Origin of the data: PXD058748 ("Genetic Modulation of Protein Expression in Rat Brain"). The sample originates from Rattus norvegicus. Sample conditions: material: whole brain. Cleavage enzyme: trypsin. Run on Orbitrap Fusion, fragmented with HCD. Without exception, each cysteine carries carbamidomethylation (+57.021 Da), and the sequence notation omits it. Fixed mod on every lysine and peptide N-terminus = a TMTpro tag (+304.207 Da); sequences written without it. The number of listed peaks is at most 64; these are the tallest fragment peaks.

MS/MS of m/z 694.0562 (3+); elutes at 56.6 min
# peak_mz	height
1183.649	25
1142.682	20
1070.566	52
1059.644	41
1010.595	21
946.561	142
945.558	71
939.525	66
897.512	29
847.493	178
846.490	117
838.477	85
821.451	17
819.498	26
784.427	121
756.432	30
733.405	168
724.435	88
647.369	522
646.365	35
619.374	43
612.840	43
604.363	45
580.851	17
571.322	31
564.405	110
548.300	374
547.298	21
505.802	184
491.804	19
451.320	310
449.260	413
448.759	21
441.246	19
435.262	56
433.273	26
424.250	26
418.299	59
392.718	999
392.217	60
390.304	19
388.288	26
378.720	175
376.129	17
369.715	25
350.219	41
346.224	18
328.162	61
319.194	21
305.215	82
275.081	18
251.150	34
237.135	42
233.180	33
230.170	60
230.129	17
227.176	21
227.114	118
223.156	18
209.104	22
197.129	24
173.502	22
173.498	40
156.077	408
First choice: QDVHLLMTNCIK (0.99)
PTMs: only the fixed ones
Chemical formula: C78[13C]14H156N20[15N]4O25S2
Precursor mass error: +0.1 ppm
Explained intensity: 63%
From protein: AP-1 complex subunit gamma (Ap1g1, A0A8I5Y697)
Location: 125-136
Residues the ladder does not order: none
Peaks accounted for:
int(HL-CO)	223.16
int(LL)	227.18
int(VH)	237.14
int(HL)	251.15
int(NC)	275.08
tag ion	305.22
int(VHL)	350.22
int(TNC)	376.13
b4^2	392.72
b1	433.27
b5^2	449.26
y1	451.32
b6^2	505.80
b2	548.30
y2	564.41
b7^2	571.32
b8-H2O^2	612.84
a3	619.37
b3	647.37
y3	724.44
a4	756.43
b4	784.43
y4-NH3	821.45
y4	838.48
b5	897.51
y5	939.53
b6	1010.60
y6	1070.57
y7	1183.65